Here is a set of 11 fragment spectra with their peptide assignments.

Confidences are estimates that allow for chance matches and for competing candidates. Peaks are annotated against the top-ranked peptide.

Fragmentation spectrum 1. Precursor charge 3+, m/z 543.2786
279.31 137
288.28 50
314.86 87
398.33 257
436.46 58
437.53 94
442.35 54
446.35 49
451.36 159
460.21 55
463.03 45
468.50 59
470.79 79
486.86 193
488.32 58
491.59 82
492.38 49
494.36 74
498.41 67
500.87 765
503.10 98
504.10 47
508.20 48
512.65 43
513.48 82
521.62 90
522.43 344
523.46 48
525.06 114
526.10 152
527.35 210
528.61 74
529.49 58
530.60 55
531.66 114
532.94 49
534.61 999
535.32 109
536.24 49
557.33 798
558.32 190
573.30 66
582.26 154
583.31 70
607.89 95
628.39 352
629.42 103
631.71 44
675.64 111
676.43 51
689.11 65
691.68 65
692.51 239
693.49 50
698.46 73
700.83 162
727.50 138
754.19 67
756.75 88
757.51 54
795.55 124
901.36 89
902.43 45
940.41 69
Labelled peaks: 279.31 -> y(5)^2, 288.28 -> y(2), 314.86 -> y(6)^2, 451.36 -> b(8)^2, 460.21 -> y(4), 500.87 -> b(9)^2, 503.10 -> y(9)^2, 527.35 -> b(10)-H2O^2, 557.33 -> y(5), 558.32 -> y(5) 13C, 628.39 -> y(6), 629.42 -> y(6) 13C, 727.50 -> y(7) or b(14)^2, 754.19 -> b(7), 901.36 -> b(8), 902.43 -> b(8) 13C
Sequence: EHDVAAMFVAPTAIR 99%
Matched intensity: 39%; Bond coverage: 7 of 14

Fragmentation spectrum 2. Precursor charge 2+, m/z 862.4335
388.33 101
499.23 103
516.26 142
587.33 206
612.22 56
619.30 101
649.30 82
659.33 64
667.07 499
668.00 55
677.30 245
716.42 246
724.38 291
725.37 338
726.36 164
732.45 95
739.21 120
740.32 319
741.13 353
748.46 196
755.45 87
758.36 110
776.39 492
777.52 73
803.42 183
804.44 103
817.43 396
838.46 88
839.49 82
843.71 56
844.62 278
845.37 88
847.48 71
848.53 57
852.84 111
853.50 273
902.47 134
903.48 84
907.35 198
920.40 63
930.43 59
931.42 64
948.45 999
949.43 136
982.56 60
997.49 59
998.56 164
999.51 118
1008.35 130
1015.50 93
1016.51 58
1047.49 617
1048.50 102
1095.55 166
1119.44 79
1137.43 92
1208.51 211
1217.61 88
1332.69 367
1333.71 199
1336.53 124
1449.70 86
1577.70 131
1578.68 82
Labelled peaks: 388.33 -> y(3), 499.23 -> y(4)-NH3, 516.26 -> y(4), 587.33 -> y(5), 649.30 -> a(6), 659.33 -> b(6)-H2O, 667.07 -> y(12)^2, 677.30 -> b(6), 716.42 -> y(6), 758.36 -> b(7)-H2O, 776.39 -> b(7), 777.52 -> b(7) 13C, 817.43 -> y(7), 853.50 -> prec-H2O^2, 907.35 -> b(8), 930.43 -> y(8)-H2O, 931.42 -> y(8)-NH3, 948.45 -> y(8), 949.43 -> y(8) 13C, 1008.35 -> b(9), 1047.49 -> y(9), 1048.50 -> y(9) 13C, 1119.44 -> b(10)-H2O, 1137.43 -> b(10), 1208.51 -> b(11), 1217.61 -> y(11), 1332.69 -> y(12), 1333.71 -> y(12) 13C, 1336.53 -> b(12), 1449.70 -> b(13), 1577.70 -> b(14), 1578.68 -> b(14) 13C
Sequence: DLYDGLVMTEAQLQK 99%
Matched intensity: 61%; Bond coverage: 11 of 14

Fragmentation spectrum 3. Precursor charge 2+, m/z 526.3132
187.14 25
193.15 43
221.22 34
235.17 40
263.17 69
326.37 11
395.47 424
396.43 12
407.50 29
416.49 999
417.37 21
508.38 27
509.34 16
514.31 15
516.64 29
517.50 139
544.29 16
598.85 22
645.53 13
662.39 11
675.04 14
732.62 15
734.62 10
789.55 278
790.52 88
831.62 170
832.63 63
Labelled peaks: 193.15 -> a(2), 221.22 -> b(2), 407.50 -> y(3), 416.49 -> y(7)^2, 517.50 -> prec-H2O^2, 645.53 -> b(6), 831.62 -> y(7), 832.63 -> y(7) 13C
Sequence: GYPTLILFK 90%
Matched intensity: 57%; Bond coverage: 2 of 8

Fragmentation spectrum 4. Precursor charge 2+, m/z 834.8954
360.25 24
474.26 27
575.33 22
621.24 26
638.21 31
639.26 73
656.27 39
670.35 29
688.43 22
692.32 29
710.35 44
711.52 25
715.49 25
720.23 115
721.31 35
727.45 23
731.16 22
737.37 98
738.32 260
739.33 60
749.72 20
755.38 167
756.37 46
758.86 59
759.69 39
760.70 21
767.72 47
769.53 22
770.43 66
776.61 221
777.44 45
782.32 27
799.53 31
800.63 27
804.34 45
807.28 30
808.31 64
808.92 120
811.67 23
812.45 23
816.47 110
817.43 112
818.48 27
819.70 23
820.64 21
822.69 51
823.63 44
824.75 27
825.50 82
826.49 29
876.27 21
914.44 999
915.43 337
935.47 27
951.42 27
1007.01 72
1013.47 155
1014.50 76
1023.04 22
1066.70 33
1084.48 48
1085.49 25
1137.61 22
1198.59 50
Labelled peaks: 638.21 -> b(6)-H2O, 639.26 -> b(6)-NH3, 656.27 -> b(6), 670.35 -> y(6), 737.37 -> b(7)-H2O, 738.32 -> b(7)-NH3, 739.33 -> b(7)-NH3 13C, 755.38 -> b(7), 756.37 -> b(7) 13C, 817.43 -> y(7), 818.48 -> y(7) 13C, 914.44 -> y(8), 915.43 -> y(8) 13C, 1013.47 -> y(9), 1014.50 -> y(9) 13C, 1084.48 -> y(10), 1085.49 -> y(10) 13C, 1198.59 -> y(11)
Sequence: GSYYNAVPFSSFTTK 90%
Matched intensity: 57%; Bond coverage: 6 of 14

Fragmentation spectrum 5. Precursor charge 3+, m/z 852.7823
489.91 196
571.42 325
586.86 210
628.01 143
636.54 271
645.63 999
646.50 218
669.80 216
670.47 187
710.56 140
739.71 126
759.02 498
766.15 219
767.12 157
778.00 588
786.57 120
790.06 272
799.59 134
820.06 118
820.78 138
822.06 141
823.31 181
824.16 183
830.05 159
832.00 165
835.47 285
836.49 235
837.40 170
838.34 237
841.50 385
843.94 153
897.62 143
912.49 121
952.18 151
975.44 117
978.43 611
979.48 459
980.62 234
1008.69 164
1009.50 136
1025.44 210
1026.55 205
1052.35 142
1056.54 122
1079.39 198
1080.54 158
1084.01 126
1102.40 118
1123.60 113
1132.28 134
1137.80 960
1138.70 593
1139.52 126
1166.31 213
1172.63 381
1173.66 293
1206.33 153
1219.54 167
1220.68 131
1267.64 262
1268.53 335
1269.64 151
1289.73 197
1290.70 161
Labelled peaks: 489.91 -> y(8)^2, 645.63 -> y(11)^2, 739.71 -> b(12)^2, 790.06 -> b(13)^2, 823.31 -> y(14)^2, 912.49 -> b(7), 978.43 -> y(8), 979.48 -> y(8) 13C, 1025.44 -> b(8), 1079.39 -> y(9), 1080.54 -> y(9) 13C, 1267.64 -> b(10), 1289.73 -> y(11), 1290.70 -> y(11) 13C
Sequence: LYNMNYLILEPLTPYTDILEK 90%
Matched intensity: 27%; Bond coverage: 5 of 20

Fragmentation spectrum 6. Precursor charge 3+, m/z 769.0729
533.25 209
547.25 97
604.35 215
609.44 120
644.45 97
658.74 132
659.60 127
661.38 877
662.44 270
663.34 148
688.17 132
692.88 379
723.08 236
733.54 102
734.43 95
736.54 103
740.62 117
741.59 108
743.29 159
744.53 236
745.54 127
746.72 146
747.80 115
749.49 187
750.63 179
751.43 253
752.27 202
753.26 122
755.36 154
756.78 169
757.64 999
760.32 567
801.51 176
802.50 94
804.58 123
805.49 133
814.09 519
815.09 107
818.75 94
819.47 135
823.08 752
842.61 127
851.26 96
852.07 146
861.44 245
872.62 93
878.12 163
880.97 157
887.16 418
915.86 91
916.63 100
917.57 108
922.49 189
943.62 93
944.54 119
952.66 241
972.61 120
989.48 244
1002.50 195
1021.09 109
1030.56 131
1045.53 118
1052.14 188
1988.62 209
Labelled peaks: 533.25 -> y(4), 604.35 -> y(5), 609.44 -> b(11)^2, 658.74 -> b(12)^2, 661.38 -> y(6), 662.44 -> y(6) 13C, 723.08 -> b(13)^2, 751.43 -> y(14)^2, 760.32 -> y(7), 814.09 -> b(15)-H2O^2, 823.08 -> b(15)^2, 842.61 -> b(16)-H2O^2, 861.44 -> y(8), 872.62 -> y(16)^2, 878.12 -> b(17)-H2O^2, 887.16 -> b(17)^2, 915.86 -> y(17)^2, 917.57 -> b(8), 943.62 -> b(18)-H2O^2, 952.66 -> b(18)^2, 972.61 -> y(18)^2, 989.48 -> y(9), 1002.50 -> b(19)^2, 1021.09 -> y(19)-H2O^2, 1045.53 -> b(9)
Sequence: FVDLSNKIQGDVQTVGAMVQR 99%
Matched intensity: 50%; Bond coverage: 15 of 20

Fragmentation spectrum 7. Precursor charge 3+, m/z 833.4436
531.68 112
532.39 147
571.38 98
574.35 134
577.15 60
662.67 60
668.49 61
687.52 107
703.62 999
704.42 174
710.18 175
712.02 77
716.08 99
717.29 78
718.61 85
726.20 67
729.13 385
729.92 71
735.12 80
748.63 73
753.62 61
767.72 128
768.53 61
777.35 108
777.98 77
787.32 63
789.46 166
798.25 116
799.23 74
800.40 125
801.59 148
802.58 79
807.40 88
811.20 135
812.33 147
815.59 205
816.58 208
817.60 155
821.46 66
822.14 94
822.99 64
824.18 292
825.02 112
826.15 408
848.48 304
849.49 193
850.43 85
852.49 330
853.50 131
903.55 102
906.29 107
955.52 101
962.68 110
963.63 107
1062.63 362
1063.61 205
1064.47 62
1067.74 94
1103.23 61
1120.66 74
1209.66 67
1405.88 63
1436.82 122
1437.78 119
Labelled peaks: 571.38 -> y(5), 577.15 -> b(6), 662.67 -> b(14)^2, 668.49 -> y(6), 710.18 -> b(15)-H2O^2, 729.13 -> y(14)^2, 767.72 -> b(16)^2, 777.35 -> y(15)^2, 824.18 -> b(17)^2, 826.15 -> y(16)^2, 848.48 -> b(9), 849.49 -> b(9) 13C, 852.49 -> y(8), 853.50 -> y(8) 13C, 955.52 -> b(20)-H2O^2, 1062.63 -> y(10), 1063.61 -> y(10) 13C, 1436.82 -> b(15), 1437.78 -> b(15) 13C
Sequence: EFGGVSSALPPPPSIPLPSPEPTPK 90%
Matched intensity: 40%; Bond coverage: 10 of 24

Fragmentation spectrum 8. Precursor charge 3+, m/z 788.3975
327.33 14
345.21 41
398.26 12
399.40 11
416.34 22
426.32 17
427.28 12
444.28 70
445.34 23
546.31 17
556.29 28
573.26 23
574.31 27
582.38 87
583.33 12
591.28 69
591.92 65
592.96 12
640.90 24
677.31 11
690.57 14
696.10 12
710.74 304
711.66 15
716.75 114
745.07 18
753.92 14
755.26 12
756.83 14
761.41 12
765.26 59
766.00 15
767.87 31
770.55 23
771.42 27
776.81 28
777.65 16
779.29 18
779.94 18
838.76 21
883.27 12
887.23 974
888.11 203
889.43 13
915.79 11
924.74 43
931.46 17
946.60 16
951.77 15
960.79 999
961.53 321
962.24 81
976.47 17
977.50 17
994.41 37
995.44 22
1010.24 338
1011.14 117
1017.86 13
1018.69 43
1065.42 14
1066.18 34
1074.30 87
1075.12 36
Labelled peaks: 345.21 -> b(3), 444.28 -> b(4), 445.34 -> b(4) 13C, 573.26 -> b(5)-H2O, 574.31 -> b(5)-NH3, 591.28 -> b(5), 591.92 -> y(15)^3, 640.90 -> y(16)^3, 716.75 -> y(12)^2 or y(18)^3, 765.26 -> y(13)^2, 838.76 -> y(14)^2, 887.23 -> y(15)^2, 960.79 -> y(16)^2, 1010.24 -> y(17)^2, 1074.30 -> y(18)^2
Sequence: TDQVFPFPEVLNDEQKDTLK 90%
Matched intensity: 60%; Bond coverage: 6 of 19; Species: Magallana gigas

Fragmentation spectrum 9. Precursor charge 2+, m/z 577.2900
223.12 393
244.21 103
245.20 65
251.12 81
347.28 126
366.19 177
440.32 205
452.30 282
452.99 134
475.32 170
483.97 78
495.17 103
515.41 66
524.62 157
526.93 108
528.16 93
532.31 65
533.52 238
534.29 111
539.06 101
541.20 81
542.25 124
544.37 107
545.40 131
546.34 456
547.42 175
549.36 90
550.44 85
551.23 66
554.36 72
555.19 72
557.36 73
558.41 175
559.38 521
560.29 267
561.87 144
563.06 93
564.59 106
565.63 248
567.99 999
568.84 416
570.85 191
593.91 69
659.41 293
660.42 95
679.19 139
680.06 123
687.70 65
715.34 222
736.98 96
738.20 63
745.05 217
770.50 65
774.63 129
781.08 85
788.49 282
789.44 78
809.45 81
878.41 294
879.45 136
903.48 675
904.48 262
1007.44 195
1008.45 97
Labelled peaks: 223.12 -> a(2), 251.12 -> b(2), 347.28 -> y(3), 366.19 -> b(3), 452.30 -> y(8)^2, 475.32 -> y(4), 495.17 -> b(4), 546.34 -> y(5), 547.42 -> y(5) 13C, 567.99 -> prec-H2O^2, 659.41 -> y(6), 660.42 -> y(6) 13C, 770.50 -> y(7)-H2O, 788.49 -> y(7), 878.41 -> b(8), 879.45 -> b(8) 13C, 903.48 -> y(8), 904.48 -> y(8) 13C, 1007.44 -> b(9), 1008.45 -> b(9) 13C
Sequence: SYDELAKAEK 99%
Matched intensity: 47%; Bond coverage: 8 of 9; Species: Magallana gigas

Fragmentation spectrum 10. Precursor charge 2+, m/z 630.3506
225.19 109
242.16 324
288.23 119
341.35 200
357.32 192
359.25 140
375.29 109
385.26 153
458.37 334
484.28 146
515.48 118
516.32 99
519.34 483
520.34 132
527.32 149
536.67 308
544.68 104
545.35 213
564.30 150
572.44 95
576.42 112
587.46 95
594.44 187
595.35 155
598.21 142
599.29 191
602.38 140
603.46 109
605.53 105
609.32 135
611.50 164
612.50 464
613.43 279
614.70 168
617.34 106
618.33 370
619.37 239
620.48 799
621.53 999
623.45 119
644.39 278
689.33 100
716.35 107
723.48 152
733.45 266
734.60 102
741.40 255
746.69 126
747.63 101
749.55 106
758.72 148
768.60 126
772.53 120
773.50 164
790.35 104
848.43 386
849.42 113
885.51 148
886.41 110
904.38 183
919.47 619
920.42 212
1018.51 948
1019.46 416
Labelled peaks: 225.19 -> b(2)-NH3, 242.16 -> b(2), 288.23 -> y(2), 341.35 -> b(3), 375.29 -> y(3), 519.34 -> y(5), 520.34 -> y(5) 13C, 527.32 -> b(5), 602.38 -> y(6)-H2O, 620.48 -> y(6), 621.53 -> prec-H2O^2, 723.48 -> b(7)-H2O, 733.45 -> y(7), 734.60 -> y(7) 13C, 741.40 -> b(7), 848.43 -> y(8), 849.42 -> y(8) 13C, 885.51 -> b(9), 919.47 -> y(9), 920.42 -> y(9) 13C, 1018.51 -> y(10), 1019.46 -> y(10) 13C
Sequence: LQVADLTGSSIR 99%
Matched intensity: 51%; Bond coverage: 8 of 11

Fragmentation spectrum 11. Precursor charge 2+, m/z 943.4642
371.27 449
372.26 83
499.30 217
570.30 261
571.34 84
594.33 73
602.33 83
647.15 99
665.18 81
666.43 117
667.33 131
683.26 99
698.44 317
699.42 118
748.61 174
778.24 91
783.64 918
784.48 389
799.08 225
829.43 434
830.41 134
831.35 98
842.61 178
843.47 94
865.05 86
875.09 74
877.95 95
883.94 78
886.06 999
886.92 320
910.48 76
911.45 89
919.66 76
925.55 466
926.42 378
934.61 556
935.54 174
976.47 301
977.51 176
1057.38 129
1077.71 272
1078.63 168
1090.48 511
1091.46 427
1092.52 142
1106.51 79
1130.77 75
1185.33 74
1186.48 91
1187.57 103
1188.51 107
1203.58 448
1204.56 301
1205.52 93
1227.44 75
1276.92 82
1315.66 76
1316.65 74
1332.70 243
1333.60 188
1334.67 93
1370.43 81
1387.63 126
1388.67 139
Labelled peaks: 371.27 -> y(3), 372.26 -> y(3) 13C, 499.30 -> y(4), 570.30 -> y(5), 571.34 -> y(5) 13C, 602.33 -> y(10)^2, 665.18 -> b(6)-H2O, 683.26 -> b(6), 698.44 -> y(6), 699.42 -> y(6) 13C, 748.61 -> y(12)^2, 778.24 -> b(7)-H2O, 799.08 -> y(13)^2, 829.43 -> y(7), 830.41 -> y(7) 13C, 842.61 -> y(14)^2, 886.06 -> y(15)^2, 910.48 -> b(8), 934.61 -> prec-H2O^2, 976.47 -> y(8), 977.51 -> y(8) 13C, 1057.38 -> b(9), 1090.48 -> y(9), 1091.46 -> y(9) 13C, 1188.51 -> b(10), 1203.58 -> y(10), 1204.56 -> y(10) 13C, 1315.66 -> y(11)-NH3, 1332.70 -> y(11), 1333.60 -> y(11) 13C, 1370.43 -> b(12)-NH3, 1387.63 -> b(12)
Sequence: DSSTYELNFMQAKPVR 90%
Matched intensity: 59%; Bond coverage: 13 of 15

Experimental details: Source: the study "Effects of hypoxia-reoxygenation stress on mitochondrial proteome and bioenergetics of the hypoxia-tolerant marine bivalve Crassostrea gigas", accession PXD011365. The sample was prepared from Magallana gigas. The sample: material: gill mitochondria; extract: phosphoprotein-enriched mitochondrial proteins. enzyme=trypsin. Low-resolution MS/MS; allow 0.5 m/z on fragment masses.